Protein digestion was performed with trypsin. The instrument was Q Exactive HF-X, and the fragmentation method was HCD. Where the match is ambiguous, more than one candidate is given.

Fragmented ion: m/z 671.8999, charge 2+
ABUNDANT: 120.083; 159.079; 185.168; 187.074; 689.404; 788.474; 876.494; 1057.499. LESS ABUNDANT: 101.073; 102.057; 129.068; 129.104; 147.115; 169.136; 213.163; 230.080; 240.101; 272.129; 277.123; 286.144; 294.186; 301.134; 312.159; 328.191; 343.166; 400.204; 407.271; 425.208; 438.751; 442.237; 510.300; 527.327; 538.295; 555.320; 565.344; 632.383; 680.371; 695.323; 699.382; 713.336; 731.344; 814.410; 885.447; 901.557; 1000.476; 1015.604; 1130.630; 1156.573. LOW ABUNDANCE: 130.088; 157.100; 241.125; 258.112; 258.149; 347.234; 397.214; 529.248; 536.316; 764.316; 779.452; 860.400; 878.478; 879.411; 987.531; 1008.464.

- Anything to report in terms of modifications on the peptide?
  The answer is no.

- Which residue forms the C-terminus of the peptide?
  That is arginine (R).

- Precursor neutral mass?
  Applying (m/z − 1.00728) × 2 yields 1341.785 Da.

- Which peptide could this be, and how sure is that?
  LVDNIVGGLSTVR
Certainty: 99%
Could also be: none found

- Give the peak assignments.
  y6 (632.383), y7 (689.404), y8 (788.474), y9 (901.557), y10 (1015.604), y11 (1130.630), b2 (213.163), b3 (328.191), b4 (442.237), b5 (555.320), b4-NH3 (425.208), b5-NH3 (538.295), a2 (185.168), a5 (527.327), int GLS (258.149)
Apparently also in the isolation window: DAVGDADYELFK (2+), giving y1 (147.115), b2 (187.074), b3 (286.144), y2 (294.186), b4 (343.166), y3 (407.271), y4 (536.316), y5 (699.382), y6 (814.410), y7 (885.447), y8 (1000.476), y9 (1057.499), y10 (1156.573)